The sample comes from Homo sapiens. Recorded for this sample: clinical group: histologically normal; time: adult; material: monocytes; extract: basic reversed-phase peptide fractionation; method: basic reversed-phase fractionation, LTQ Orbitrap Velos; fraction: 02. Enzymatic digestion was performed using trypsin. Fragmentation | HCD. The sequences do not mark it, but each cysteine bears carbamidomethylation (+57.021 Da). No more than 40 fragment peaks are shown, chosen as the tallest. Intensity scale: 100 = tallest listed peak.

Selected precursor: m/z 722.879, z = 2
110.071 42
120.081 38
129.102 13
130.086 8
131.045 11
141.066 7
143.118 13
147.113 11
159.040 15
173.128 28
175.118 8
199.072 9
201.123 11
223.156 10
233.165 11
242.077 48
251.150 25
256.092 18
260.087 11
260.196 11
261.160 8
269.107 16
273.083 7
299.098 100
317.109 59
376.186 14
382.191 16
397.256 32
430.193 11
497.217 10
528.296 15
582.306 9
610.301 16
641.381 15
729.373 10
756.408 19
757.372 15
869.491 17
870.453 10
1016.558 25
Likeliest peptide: (ac)-DTGIFLDLMHLK
Assignment confidence: 99%
Mods: acetylation on the N-terminus; Formula: C66H105N15O19S; Intensity explained: 37%; Bonds covered: 8 of 11; Protein match: X-ray repair cross-complementing protein 6 (XRCC6, P12956); Organism: Homo sapiens; Order taken from the database: D1-I4
Fragment assignments: imm H 110.071 | imm F 120.081 | y1-H2O 129.102 | y1-NH3 130.086 | y1 147.113 | y2 260.196 | FLD internal 376.186 | LMH internal 382.191 | y3 397.256 | DLMH internal 497.217 | y4 528.296 | y5 641.381 | y6 756.408 | y7 869.491 | y8 1016.558